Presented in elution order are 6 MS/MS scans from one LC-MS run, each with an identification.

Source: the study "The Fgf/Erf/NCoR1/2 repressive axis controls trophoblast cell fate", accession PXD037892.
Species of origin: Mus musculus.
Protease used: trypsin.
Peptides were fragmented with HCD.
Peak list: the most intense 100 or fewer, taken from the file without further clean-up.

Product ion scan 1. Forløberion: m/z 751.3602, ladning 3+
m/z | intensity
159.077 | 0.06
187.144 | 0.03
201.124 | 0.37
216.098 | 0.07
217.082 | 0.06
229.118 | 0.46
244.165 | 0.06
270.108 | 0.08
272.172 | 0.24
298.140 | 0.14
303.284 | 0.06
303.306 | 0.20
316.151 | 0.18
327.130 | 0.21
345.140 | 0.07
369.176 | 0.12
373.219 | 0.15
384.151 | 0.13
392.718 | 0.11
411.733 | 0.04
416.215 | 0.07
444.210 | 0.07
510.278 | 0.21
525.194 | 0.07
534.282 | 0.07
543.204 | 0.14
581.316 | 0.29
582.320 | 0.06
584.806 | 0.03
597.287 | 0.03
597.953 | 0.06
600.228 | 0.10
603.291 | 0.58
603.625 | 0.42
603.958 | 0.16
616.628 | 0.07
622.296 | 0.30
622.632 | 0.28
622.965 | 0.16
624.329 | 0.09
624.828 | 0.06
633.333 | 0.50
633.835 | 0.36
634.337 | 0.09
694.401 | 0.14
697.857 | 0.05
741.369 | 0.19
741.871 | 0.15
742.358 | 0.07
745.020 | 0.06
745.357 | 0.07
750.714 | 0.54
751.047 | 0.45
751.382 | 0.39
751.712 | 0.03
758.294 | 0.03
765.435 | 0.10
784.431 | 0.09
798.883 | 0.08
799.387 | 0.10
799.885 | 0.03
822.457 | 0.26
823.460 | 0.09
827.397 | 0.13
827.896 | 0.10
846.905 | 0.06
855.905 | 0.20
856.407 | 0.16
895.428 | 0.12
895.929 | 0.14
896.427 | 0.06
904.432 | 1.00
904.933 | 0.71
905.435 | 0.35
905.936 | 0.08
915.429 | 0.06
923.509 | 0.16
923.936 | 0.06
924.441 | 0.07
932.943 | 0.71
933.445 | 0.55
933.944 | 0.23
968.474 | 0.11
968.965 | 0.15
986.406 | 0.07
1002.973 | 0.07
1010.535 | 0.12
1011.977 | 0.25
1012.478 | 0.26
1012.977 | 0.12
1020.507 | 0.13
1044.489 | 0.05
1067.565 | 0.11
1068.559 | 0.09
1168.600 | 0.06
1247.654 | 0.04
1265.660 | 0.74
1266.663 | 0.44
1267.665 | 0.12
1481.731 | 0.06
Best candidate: VESAGPGGDSEPTGSTGALAHTPR with an M+1 precursor (confidence 99%)
Backbone bonds with an ion: 21 of 23
Taxon: Mus musculus
Assigned peaks:
y2: 272.172
y3: 373.219
y4: 510.278
y5: 581.316
y6: 694.401
y7: 765.435
y8: 822.457
y8^2: 411.733
y9: 923.509
y10: 1010.535
y11: 1067.565
y11^2: 534.282
y12: 1168.600
y12^2: 584.806
y13: 1265.660
y13^2: 633.333
y14^2: 697.857
y15: 1481.731
y15^2: 741.369
y16^2: 798.883
y17^2: 827.397
y18^2: 855.905
y19^2: 904.432
y20^2: 932.943
y22^2: 1011.977
b2: 229.118
b3: 316.151
b5: 444.210
b11: 986.406
y13-H2O: 1247.654
y13-H2O^2: 624.329
y18-H2O^2: 846.905
y19-H2O^2: 895.428
y20-H2O^2: 923.936
y22-H2O^2: 1002.973
b3-H2O: 298.140
b4-H2O: 369.176
a2: 201.124
a5: 416.215
prec-H2O^3: 745.020
int SA: 159.077
int SAG: 216.098
int ES: 217.082
int PGGD: 327.130
int ESAG: 345.140
int PGGDSE: 543.204
y5 isotope: 582.320
y13-H2O^2 isotope: 624.828
y13^2 isotope: 633.835
y13^2 2nd isotope: 634.337
y15^2 isotope: 741.871
prec-H2O^3 isotope: 745.357
y16^2 isotope: 799.387
y16^2 2nd isotope: 799.885
y8 isotope: 823.460
y17^2 isotope: 827.896
y18^2 isotope: 856.407
y19-H2O^2 isotope: 895.929
y19-H2O^2 2nd isotope: 896.427
y19^2 isotope: 904.933
y19^2 2nd isotope: 905.435
y19^2 3rd isotope: 905.936
y20-H2O^2 isotope: 924.441
y20^2 isotope: 933.445
y20^2 2nd isotope: 933.944
y22^2 isotope: 1012.478
y22^2 2nd isotope: 1012.977
y13 isotope: 1266.663
y13 2nd isotope: 1267.665

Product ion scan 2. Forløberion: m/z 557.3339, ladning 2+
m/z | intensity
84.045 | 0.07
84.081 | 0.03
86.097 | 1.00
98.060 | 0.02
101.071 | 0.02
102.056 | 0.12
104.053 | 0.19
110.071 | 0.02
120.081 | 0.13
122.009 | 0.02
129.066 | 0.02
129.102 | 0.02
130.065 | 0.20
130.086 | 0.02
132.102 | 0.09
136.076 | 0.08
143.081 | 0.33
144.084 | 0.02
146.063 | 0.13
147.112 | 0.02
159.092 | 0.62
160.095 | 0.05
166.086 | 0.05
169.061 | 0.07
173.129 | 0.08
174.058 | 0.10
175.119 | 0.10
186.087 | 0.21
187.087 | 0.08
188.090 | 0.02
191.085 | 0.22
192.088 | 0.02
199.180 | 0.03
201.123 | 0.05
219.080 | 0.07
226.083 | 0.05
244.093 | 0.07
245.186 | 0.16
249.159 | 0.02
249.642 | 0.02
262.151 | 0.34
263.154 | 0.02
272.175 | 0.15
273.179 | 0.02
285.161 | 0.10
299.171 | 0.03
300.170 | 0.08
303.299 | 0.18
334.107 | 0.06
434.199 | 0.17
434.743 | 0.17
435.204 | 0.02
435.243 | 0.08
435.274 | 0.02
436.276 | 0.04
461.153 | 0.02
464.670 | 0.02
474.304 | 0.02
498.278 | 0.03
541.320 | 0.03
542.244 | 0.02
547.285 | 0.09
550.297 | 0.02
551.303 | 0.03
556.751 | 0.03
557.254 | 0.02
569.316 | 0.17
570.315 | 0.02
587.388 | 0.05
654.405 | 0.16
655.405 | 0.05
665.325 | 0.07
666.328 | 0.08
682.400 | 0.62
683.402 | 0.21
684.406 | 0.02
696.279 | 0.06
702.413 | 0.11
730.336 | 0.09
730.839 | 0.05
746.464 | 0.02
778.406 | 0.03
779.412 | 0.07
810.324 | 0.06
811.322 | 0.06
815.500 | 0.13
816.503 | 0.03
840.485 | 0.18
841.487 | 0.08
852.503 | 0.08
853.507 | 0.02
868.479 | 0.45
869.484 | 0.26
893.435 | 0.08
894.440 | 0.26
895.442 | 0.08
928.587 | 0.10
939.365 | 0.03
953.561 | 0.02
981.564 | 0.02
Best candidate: GQILDILVSR (confidence 99%)
Precursor mass error: -1.9 ppm
Backbone bonds with an ion: 7 of 9
Taxon: Mus musculus
Assigned peaks:
y1: 175.119
y2: 262.151
y4: 474.304
y5: 587.388
y6: 702.413
y7: 815.500
y8: 928.587
b2: 186.087
b3: 299.171
b2-NH3: 169.061
imm. Q-NH3: 84.045
imm. L/I: 86.097
imm. Q: 101.071
y2 isotope: 263.154
y7 isotope: 816.503

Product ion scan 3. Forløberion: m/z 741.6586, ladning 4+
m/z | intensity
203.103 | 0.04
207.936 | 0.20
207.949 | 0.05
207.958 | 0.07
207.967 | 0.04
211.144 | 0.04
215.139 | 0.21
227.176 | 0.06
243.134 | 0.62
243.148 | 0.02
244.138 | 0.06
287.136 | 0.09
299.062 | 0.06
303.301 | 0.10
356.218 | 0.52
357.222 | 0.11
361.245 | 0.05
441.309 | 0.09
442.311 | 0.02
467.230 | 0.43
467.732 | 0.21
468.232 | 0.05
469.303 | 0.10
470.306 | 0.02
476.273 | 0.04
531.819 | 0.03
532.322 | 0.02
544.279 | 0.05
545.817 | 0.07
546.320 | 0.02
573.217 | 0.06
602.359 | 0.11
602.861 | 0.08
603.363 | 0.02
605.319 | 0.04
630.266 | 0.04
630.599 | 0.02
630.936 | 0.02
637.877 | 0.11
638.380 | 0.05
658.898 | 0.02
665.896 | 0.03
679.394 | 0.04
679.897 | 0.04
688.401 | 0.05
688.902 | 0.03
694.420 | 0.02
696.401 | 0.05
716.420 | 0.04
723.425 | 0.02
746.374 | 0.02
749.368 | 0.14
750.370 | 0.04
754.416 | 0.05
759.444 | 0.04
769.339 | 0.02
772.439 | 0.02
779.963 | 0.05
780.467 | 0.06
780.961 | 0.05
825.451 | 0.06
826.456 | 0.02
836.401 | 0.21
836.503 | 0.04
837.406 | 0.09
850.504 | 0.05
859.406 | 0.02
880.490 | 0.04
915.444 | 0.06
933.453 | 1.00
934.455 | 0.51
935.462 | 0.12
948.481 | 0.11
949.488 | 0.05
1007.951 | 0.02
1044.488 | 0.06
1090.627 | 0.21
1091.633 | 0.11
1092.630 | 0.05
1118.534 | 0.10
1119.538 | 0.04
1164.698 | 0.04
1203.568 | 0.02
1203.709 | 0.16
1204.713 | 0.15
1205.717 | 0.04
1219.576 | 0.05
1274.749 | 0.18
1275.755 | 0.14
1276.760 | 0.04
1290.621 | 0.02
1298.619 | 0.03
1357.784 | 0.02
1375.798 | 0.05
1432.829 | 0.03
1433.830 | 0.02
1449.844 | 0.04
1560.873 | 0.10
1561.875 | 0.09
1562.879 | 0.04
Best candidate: LELLPDTLLRPSPLLATGQPSGSEDLTK with an M+2 precursor (confidence 99%)
Backbone bonds with an ion: 15 of 27
Taxon: Mus musculus
Assigned peaks:
y3: 361.245
y4: 476.273
y5: 605.319
y7: 749.368
y8: 836.401
y9: 933.453
y9^2: 467.230
y11: 1118.534
y12: 1219.576
y13: 1290.621
b2: 243.134
b3: 356.218
b4: 469.303
b10: 1164.698
b13^2: 723.425
b14^2: 779.963
b15^2: 836.503
y9-H2O: 915.444
y10-NH3: 1044.488
b12-H2O^2: 665.896
a2: 215.139
a4: 441.309
int LP: 211.144
int LL: 227.176
int TGQ: 287.136
int PSGSED: 573.217
int PDTLLR: 696.401
b2 isotope: 244.138
b3 isotope: 357.222
a4 isotope: 442.311
y9^2 isotope: 467.732
y9^2 2nd isotope: 468.232
b4 isotope: 470.306
y7 isotope: 750.370
b14^2 isotope: 780.467
y8 isotope: 837.406
y9 isotope: 934.455
y9 2nd isotope: 935.462
y11 isotope: 1119.538

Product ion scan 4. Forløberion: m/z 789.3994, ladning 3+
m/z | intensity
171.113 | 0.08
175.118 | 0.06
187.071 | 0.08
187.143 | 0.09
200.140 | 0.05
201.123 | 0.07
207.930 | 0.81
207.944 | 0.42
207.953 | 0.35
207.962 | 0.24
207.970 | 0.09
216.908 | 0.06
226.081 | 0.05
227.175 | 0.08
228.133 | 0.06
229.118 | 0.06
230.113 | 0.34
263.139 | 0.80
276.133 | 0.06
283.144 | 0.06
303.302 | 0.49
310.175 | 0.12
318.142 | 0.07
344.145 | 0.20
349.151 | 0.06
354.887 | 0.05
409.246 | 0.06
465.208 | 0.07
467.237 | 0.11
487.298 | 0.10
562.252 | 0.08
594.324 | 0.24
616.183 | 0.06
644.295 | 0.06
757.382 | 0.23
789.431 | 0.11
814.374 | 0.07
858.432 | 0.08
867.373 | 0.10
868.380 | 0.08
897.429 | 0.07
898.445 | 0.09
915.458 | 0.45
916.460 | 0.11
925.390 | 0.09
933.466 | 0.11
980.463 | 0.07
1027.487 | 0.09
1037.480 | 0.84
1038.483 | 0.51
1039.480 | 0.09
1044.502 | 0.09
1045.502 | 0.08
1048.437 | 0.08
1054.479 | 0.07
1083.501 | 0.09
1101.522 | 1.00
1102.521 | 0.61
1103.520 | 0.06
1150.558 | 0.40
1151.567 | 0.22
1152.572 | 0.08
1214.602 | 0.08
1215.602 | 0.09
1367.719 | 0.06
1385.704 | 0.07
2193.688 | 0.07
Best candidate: C(+45.99)VDKFDIIGIIGEGTYGQVYK with an M+2 precursor (confidence 90%)
Backbone bonds with an ion: 12 of 20
Assigned peaks:
y2: 310.175
y3: 409.246
y5: 594.324
y6: 757.382
y7: 858.432
y8: 915.458
y9: 1044.502
y10: 1101.522
y11: 1214.602
b7: 867.373
b8: 980.463
b9: 1037.480
b10: 1150.558
y8-H2O: 897.429
y8-NH3: 898.445
y9-NH3: 1027.487
y10-H2O: 1083.501
int IG: 171.113
int GE: 187.071
int QV-CO: 200.140
int DI-CO: 201.123
int II: 227.175
int QV: 228.133
int DI: 229.118
int VY: 263.139
int YGQ: 349.151
b7 isotope: 868.380
y8 isotope: 916.460
b9 isotope: 1038.483
b9 2nd isotope: 1039.480
y9 isotope: 1045.502
y10 isotope: 1102.521
y10 2nd isotope: 1103.520
b10 isotope: 1151.567
b10 2nd isotope: 1152.572
y11 isotope: 1215.602

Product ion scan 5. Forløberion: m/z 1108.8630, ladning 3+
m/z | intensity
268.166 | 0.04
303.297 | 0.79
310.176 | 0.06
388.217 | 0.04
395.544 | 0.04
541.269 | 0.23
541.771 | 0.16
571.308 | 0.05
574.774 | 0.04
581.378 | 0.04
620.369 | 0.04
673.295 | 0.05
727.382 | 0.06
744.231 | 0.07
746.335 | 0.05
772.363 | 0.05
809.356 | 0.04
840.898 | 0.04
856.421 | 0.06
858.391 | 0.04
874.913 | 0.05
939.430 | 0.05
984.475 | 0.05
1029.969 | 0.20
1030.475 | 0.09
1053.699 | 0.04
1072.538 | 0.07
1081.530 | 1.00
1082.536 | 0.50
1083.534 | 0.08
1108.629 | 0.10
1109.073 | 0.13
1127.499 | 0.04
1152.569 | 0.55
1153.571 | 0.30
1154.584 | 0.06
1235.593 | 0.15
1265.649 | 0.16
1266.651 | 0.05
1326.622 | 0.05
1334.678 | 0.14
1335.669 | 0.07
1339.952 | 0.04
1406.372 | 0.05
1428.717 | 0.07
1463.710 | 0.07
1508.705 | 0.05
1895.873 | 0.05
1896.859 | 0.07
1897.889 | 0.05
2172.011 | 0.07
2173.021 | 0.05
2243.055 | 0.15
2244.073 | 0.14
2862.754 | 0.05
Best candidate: GRLPYELQDYVEDTSEYIAPQEGNFVYK with an M+1 precursor (confidence 90%)
Backbone bonds with an ion: 12 of 27
Taxon: Mus musculus
Assigned peaks:
y2: 310.176
y6: 727.382
y7: 856.421
y8: 984.475
y9: 1081.530
y9^2: 541.269
y10: 1152.569
y11: 1265.649
y12: 1428.717
b9: 1072.538
b10: 1235.593
b11: 1334.678
b12: 1463.710
b16: 1895.873
b17^2: 1029.969
b18: 2172.011
b19: 2243.055
b15-H2O^2: 874.913
b16-H2O^2: 939.430
int PQEGNF: 673.295
int PYELQD: 746.335
y9^2 isotope: 541.771
b17^2 isotope: 1030.475
y9 isotope: 1082.536
y9 2nd isotope: 1083.534
y10 isotope: 1153.571
y10 2nd isotope: 1154.584
y11 isotope: 1266.651
b18 isotope: 2173.021
b19 isotope: 2244.073

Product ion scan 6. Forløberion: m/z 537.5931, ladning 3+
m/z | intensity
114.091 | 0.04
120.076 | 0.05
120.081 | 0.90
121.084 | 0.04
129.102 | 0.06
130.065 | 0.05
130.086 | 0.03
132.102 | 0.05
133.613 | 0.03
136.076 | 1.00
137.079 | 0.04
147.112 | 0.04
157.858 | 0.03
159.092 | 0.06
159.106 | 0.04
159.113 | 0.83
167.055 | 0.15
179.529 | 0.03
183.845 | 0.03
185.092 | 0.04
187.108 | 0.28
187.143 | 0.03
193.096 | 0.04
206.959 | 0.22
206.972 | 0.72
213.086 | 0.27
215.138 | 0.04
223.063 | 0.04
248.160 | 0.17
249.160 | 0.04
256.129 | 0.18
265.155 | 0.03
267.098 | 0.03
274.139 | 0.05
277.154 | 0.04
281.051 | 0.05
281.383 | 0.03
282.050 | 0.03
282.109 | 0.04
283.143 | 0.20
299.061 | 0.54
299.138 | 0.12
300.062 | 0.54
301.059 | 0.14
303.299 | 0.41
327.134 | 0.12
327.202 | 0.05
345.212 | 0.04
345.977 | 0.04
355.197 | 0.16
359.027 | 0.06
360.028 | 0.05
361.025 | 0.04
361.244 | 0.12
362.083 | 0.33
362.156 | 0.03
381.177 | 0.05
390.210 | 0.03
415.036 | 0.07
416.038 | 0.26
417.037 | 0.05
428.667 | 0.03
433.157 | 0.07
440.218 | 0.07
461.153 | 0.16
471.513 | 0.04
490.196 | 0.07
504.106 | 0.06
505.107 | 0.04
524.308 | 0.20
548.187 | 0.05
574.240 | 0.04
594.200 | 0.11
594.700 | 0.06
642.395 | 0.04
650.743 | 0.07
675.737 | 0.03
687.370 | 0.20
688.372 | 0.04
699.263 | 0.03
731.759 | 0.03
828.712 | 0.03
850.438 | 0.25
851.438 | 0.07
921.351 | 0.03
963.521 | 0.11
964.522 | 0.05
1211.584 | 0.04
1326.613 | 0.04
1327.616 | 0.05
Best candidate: SVPDC(+45.99)VLYYYLTK with an M+1 precursor (confidence 99%)
Backbone bonds with an ion: 11 of 12
Taxon: Mus musculus
Assigned peaks:
y1: 147.112
y2: 248.160
y3: 361.244
y4: 524.308
y5: 687.370
y6: 850.438
y7: 963.521
y9: 1211.584
y10: 1326.613
b2: 187.108
b5: 548.187
y1-H2O: 129.102
y1-NH3: 130.086
b4-H2O: 381.177
a2: 159.113
int PDC(+45.99): 362.083
int C(+45.99)VL: 362.156
int LYY: 440.218
int VPDC(+45.99): 461.153
int YYY: 490.196
int PDC(+45.99)VL: 574.240
imm. Y: 136.076
imm. Y isotope: 137.079
y5 isotope: 688.372
y6 isotope: 851.438
y7 isotope: 964.522
y10 isotope: 1327.616